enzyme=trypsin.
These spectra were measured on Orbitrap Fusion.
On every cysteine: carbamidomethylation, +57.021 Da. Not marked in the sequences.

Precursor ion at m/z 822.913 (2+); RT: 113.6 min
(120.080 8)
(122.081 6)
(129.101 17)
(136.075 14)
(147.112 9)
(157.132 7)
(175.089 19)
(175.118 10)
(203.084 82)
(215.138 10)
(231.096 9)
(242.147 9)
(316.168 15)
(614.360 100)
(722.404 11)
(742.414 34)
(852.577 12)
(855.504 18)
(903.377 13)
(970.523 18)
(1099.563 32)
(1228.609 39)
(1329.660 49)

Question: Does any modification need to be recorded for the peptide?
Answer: Modifications to report: none.

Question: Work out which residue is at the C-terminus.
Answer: R, that is, arginine.

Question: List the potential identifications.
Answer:
1. MALTEEDIQPQLTR, 99%

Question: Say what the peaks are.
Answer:
175.089	a2
175.118	y1
203.084	b2
215.138	int(LT)
231.096	int(TE)
242.147	int(IQ)
316.168	b3
614.360	y5
742.414	y6
855.504	y7
970.523	y8
1099.563	y9
1228.609	y10
1329.660	y11

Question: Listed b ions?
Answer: b2 and b3.